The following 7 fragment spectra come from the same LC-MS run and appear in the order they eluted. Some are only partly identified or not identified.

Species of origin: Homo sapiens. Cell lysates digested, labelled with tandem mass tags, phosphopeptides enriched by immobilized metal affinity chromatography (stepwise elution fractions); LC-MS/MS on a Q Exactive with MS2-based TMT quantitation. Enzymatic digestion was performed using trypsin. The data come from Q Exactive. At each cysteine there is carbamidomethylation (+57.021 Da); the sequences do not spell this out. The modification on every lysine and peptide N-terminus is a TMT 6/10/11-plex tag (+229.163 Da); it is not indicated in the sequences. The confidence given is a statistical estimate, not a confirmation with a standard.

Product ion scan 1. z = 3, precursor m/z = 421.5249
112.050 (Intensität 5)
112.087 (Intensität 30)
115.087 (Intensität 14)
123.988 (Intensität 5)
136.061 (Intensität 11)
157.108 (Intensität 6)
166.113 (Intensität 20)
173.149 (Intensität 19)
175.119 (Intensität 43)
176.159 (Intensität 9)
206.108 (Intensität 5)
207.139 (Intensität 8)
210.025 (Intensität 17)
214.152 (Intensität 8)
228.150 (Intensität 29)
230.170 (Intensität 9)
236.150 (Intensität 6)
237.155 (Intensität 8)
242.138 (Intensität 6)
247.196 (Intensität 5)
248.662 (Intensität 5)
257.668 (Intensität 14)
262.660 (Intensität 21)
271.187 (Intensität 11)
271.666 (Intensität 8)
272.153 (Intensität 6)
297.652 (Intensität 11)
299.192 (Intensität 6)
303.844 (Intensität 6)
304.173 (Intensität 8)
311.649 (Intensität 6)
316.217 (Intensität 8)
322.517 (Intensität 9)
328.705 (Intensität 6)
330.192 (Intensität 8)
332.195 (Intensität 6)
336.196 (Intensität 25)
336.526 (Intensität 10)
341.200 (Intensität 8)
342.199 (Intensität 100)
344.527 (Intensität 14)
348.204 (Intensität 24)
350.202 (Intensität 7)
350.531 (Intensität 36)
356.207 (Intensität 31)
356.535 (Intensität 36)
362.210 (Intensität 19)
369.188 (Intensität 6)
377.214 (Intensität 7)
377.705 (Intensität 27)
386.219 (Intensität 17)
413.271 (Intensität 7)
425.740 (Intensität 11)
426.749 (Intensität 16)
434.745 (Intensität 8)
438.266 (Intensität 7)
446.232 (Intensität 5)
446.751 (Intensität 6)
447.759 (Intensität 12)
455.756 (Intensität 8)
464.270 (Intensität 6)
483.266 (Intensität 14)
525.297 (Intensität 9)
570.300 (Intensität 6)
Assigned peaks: 175.119 = y1 +R, 166.113 = y2++ +R, 272.153 = y4++ +PD, 157.108 = y1-H2O, 525.297 = y4-H2O, 228.150 = b2-H3PO4++, 311.649 = b3-H3PO4++, 112.087 = R-NH3 immonium, 230.170 = intact tag
Leading candidate: S[Phospho]RS[Phospho]PDRR
Confidence: 90%

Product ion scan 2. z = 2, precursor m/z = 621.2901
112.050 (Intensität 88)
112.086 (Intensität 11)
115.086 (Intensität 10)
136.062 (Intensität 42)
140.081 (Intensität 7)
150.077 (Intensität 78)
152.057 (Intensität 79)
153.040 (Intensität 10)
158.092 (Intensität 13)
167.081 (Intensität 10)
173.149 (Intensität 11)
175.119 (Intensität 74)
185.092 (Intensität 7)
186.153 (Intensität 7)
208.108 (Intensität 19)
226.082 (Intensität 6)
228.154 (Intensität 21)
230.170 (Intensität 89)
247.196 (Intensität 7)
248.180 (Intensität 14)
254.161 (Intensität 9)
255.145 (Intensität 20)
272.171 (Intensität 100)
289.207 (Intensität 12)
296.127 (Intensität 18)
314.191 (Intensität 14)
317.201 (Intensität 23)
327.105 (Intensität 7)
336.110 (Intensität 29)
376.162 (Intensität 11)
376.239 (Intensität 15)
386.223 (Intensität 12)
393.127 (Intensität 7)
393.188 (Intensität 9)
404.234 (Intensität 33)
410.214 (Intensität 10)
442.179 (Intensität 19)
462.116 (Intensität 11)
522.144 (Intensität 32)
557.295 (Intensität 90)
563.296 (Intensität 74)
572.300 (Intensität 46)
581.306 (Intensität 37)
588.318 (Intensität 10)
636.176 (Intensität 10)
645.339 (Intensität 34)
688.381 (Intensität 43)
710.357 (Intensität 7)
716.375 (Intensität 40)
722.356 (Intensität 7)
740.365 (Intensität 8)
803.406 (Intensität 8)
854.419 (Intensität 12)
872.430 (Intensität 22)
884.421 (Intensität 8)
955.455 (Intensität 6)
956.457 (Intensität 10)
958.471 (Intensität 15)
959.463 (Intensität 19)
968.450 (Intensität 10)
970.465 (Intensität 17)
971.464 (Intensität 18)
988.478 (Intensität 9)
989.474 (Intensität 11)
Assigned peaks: 175.119 = y1 +R, 272.171 = y2 +P, 317.201 = b1 +S, 404.234 = b2 +S, 588.318 = b4 +PS, 645.339 = b5 +G, 716.375 = b6 +A, 803.406 = b7 +S, 158.092 = y1-NH3, 254.161 = y2-H2O, 255.145 = y2-NH3, 740.365 = y8-H3PO4, 386.223 = b2-H2O, 872.430 = b8-H3PO4, 289.207 = a1, 376.239 = a2, 688.381 = a6, 572.300 = precursor-H3PO4++, 112.086 = R-NH3 immonium, 230.170 = intact tag
Leading candidate: SSPSGASS[Phospho]PR
Confidence: 99%

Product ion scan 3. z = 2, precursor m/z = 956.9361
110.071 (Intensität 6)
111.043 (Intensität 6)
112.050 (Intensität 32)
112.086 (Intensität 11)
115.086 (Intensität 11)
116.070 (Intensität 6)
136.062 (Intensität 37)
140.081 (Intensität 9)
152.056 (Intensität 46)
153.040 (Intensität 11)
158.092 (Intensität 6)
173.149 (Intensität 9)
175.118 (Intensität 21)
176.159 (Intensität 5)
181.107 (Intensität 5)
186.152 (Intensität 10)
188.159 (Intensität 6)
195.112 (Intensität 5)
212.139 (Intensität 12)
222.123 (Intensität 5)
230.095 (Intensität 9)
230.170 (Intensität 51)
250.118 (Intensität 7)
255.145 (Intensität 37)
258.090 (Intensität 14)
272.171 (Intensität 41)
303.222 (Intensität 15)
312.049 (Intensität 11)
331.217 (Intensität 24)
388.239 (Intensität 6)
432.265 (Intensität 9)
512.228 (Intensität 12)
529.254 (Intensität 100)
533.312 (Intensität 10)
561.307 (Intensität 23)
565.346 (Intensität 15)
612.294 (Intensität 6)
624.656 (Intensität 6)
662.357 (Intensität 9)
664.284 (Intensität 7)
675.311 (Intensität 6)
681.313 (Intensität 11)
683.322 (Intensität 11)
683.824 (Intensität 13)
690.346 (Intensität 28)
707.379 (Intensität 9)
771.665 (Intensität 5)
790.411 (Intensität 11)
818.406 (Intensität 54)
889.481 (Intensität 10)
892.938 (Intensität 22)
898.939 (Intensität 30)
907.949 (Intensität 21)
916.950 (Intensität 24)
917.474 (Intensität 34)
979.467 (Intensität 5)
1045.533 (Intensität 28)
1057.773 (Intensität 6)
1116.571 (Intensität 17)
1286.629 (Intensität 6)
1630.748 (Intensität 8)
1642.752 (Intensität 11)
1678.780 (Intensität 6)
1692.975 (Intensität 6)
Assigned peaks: 175.118 = y1 +R, 272.171 = y2 +P, 529.254 = y4 +PC, 331.217 = b1 +T, 432.265 = b2 +T, 561.307 = b3 +E, 690.346 = b4 +E, 818.406 = b5 +Q, 917.474 = b6 +V, 1045.533 = b7 +Q, 1116.571 = b8 +A, 158.092 = y1-NH3, 255.145 = y2-NH3, 512.228 = y4-NH3, 612.294 = y5-H3PO4, 1286.629 = b10-H3PO4, 303.222 = a1, 533.312 = a3, 662.357 = a4, 790.411 = a5, 889.481 = a6, 907.949 = precursor-H3PO4++, 230.095 = int PC-CO, 258.090 = int PC, 112.086 = R-NH3 immonium, 230.170 = intact tag
Leading candidate: TTEEQVQAST[Phospho]PCPR
Confidence: 95%

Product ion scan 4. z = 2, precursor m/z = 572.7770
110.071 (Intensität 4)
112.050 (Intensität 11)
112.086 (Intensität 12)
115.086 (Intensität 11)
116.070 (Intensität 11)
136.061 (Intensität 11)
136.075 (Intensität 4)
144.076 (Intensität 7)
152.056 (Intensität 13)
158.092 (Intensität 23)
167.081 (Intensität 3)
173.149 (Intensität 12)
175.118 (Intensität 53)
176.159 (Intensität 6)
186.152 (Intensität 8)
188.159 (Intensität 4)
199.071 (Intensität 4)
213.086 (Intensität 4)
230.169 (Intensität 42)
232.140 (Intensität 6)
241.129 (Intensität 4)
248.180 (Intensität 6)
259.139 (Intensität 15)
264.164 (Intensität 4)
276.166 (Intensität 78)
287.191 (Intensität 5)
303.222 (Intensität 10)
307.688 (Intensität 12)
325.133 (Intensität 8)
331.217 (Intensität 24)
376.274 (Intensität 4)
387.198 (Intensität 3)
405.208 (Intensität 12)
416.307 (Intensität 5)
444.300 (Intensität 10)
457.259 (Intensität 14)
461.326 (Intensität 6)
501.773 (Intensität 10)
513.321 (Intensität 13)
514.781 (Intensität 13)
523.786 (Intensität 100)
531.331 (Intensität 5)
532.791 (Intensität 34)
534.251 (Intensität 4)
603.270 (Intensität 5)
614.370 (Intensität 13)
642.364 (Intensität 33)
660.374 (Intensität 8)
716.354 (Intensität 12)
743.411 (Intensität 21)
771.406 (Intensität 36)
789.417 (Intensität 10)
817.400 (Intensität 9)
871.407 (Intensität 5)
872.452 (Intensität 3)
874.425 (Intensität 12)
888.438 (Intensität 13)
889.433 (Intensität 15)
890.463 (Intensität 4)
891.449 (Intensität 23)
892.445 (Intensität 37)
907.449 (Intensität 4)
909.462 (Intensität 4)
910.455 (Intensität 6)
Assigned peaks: 175.118 = y1 +R, 276.166 = y2 +T, 405.208 = y3 +E, 534.251 = y4 +E, 331.217 = b1 +T, 444.300 = b2 +L, 158.092 = y1-NH3, 259.139 = y2-NH3, 387.198 = y3-H2O, 603.270 = y5-H3PO4, 716.354 = y6-H3PO4, 513.321 = b3-H3PO4, 642.364 = b4-H3PO4, 771.406 = b5-H3PO4, 872.452 = b6-H3PO4, 303.222 = a1, 416.307 = a2, 523.786 = precursor-H3PO4++, 112.086 = R-NH3 immonium, 230.169 = intact tag
Leading candidate: TLS[Phospho]EETR
Confidence: 99%

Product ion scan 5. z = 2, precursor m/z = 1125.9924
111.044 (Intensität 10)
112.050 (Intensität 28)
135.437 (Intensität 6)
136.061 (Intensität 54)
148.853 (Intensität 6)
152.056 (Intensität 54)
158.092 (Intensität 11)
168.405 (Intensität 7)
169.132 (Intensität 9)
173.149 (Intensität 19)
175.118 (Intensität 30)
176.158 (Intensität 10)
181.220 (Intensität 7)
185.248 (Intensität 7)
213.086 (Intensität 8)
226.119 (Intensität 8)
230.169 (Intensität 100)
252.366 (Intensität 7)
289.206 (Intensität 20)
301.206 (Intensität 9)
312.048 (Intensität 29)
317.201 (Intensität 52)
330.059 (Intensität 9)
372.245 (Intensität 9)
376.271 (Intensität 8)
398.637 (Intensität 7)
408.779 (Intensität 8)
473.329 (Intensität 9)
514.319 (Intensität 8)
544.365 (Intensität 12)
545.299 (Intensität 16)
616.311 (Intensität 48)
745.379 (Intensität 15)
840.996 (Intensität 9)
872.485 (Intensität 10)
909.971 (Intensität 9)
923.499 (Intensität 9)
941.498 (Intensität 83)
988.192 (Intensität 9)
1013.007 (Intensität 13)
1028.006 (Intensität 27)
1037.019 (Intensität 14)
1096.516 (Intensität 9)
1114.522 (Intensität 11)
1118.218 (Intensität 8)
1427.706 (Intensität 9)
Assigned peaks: 175.118 = y1 +R, 545.299 = y4 +QIE, 745.379 = y6 +AE, 941.498 = y8 +PV, 317.201 = b1 +S, 616.311 = b4 +PSD, 158.092 = y1-NH3, 289.206 = a1, 230.169 = intact tag
Leading candidate: SPSDS[Phospho]STAST[Phospho]PVAEQIER
Confidence: 30%
Next best: SPSDSS[Phospho]TAST[Phospho]PVAEQIER 15%; SPSDSST[Phospho]AST[Phospho]PVAEQIER 10%; SPSDS[Phospho]STAS[Phospho]TPVAEQIER 10%
The site of the modification is ambiguous.

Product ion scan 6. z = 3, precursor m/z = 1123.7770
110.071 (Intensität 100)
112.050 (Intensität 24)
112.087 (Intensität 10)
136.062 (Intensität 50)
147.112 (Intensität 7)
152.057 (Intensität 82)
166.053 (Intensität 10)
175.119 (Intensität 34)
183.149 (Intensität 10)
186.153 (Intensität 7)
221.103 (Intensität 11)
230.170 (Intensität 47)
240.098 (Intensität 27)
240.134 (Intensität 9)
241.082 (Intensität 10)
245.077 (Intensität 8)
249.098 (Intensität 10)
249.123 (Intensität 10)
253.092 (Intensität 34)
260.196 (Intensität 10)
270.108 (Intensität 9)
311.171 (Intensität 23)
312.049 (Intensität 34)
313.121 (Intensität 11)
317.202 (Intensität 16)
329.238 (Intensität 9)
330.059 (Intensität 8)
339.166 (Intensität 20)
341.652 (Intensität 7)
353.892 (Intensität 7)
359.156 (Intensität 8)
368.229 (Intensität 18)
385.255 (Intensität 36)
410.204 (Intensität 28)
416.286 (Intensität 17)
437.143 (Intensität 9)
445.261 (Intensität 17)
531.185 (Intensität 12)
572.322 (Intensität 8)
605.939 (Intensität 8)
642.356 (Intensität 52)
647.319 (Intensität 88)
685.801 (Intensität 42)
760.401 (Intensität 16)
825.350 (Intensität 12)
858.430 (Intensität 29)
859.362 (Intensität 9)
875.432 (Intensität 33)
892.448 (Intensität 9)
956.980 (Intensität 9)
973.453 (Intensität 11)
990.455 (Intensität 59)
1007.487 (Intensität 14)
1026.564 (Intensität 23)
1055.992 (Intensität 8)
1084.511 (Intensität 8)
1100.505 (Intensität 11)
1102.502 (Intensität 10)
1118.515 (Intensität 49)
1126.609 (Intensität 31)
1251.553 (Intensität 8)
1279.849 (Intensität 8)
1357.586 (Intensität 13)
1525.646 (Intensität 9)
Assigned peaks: 175.119 = y1 +R, 385.255 = y3 +PL, 642.356 = y5 +QE, 858.430 = y7 +TD, 973.453 = y8 +D, 1102.502 = y9 +E, 317.202 = b1 +S, 445.261 = b2 +Q, 647.319 = b4 +SD, 760.401 = b5 +L, 875.432 = b6 +D, 990.455 = b7 +D, 1118.515 = b8 +Q, 685.801 = b10++ +HD, 368.229 = y3-NH3, 1357.586 = y12-H3PO4, 1100.505 = b8-H2O, 859.362 = b13-H3PO4++, 245.077 = int DE, 253.092 = int HD, 531.185 = int HDYD, 110.071 = H immonium, 112.087 = R-NH3 immonium, 230.170 = intact tag
Leading candidate: SQSDLDDQHDYDS[Phospho]VAS[Phospho]DEDTDQEPLR
Confidence: 85%
Next best: SQSDLDDQHDY[Phospho]DSVAS[Phospho]DEDTDQEPLR 15%
The site of the modification is ambiguous.

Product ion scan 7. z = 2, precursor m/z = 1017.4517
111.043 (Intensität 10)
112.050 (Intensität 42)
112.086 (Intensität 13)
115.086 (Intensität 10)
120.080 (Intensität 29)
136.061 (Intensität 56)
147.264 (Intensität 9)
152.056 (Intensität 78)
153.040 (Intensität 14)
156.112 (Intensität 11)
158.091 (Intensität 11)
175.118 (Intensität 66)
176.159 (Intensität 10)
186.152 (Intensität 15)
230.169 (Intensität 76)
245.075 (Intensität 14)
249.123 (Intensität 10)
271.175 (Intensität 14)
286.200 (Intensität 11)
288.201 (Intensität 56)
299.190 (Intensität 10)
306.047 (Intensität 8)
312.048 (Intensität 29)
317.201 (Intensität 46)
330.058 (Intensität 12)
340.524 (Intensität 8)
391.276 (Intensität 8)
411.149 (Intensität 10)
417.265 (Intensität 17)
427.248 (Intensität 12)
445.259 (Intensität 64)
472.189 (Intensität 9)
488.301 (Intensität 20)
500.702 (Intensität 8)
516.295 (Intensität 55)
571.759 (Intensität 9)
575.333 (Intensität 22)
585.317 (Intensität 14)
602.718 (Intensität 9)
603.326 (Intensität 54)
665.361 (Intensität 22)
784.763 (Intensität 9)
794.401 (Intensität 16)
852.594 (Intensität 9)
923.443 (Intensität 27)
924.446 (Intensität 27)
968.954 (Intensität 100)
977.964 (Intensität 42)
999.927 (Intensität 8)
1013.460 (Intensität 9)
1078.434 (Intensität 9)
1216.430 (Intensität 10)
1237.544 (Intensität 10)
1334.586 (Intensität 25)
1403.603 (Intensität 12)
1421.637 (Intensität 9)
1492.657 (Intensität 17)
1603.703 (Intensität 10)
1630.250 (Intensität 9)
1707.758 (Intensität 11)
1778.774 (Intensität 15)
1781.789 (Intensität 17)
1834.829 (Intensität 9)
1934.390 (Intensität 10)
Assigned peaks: 175.118 = y1 +R, 288.201 = y2 +L, 665.361 = y5 +TFE, 794.401 = y6 +E, 923.443 = y7 +E, 317.201 = b1 +S, 445.259 = b2 +Q, 516.295 = b3 +A, 603.326 = b4 +S, 158.091 = y1-NH3, 271.175 = y2-NH3, 427.248 = b2-H2O, 585.317 = b4-H2O, 1013.460 = b8-H3PO4, 417.265 = a2, 488.301 = a3, 575.333 = a4, 112.086 = R-NH3 immonium, 120.080 = F immonium, 230.169 = intact tag, 924.446 = y7 iso1
Leading candidate: SQASPS[Phospho]EDEETFELR
Confidence: 95%